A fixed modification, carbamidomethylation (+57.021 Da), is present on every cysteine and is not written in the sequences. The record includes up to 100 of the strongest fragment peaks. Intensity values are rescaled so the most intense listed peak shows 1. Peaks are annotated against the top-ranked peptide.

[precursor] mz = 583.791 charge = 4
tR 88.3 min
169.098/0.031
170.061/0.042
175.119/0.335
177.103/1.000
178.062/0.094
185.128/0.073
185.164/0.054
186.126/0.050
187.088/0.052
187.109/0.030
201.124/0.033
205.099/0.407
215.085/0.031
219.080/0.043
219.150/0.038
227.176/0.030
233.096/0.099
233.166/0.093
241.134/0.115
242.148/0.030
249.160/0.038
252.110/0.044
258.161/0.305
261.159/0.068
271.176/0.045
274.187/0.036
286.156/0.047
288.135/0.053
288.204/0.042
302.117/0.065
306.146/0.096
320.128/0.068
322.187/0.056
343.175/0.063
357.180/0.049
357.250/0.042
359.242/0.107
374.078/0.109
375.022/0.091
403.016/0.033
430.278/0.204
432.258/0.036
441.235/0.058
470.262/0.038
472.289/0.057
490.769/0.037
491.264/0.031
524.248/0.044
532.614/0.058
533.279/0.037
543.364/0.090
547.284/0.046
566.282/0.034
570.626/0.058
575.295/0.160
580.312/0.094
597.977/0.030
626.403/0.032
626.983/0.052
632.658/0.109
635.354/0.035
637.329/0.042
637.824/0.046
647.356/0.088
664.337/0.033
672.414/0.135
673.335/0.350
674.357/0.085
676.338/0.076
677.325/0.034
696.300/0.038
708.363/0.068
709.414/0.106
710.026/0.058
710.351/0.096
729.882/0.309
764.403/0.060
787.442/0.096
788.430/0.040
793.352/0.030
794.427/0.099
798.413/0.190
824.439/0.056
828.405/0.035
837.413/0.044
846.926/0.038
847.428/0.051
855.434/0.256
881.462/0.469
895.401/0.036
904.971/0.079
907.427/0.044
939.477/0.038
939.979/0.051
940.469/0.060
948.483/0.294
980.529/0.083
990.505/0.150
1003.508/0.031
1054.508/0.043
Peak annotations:
175.119 y1 +R
288.204 y2 +L
359.242 y3 +A
430.278 y4 +A
543.364 y5 +L
672.414 y6 +E
787.442 y7 +D
1003.508 y9 +TD
580.312 y10++ +R
637.824 y11++ +D
673.335 y12++ +A
729.882 y13++ +L
798.413 y14++ +H
532.614 y14+++
855.434 y15++ +N
570.626 y15+++
904.971 y16++ +V
948.483 y17++ +S
632.658 y17+++
676.338 y18+++ +M
710.026 y19+++ +T
205.099 b2 +GF
306.146 b3 +T
895.401 b16++
271.176 y2-NH3
664.337 y12-H2O++
846.926 y15-NH3++
939.477 y17-H2O++
939.979 y17-NH3++
187.088 b2-H2O
288.135 b3-H2O
177.103 a2
169.098 internal-SV-H2O
185.128 internal-LA
187.109 internal-SV
215.085 internal-TM-H2O
219.080 internal-MS
233.096 internal-TM
252.110 internal-NH
302.117 internal-TMS-H2O
320.128 internal-TMS
322.187 internal-HLA
343.175 internal-ADR
847.428 y15-NH3++ isotope
Top hit: GFTMSVNHLADRTDDELAALR
Match confidence: confident, 99%
Molecular formula: C98H158N30O34S | Calculated mass: 2331.1277 Da | Bond coverage: 18 of 20 | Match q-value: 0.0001 | Precursor neutral mass: 2331.135 Da

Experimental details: Organism(s): Bombyx mori. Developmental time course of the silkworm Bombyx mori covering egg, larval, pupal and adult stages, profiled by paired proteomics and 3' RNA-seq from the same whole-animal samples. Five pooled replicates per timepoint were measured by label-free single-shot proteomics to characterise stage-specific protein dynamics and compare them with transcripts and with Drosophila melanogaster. Protease used: trypsin. Mass spectrometer Orbitrap Exploris 480, fragmentation HCD.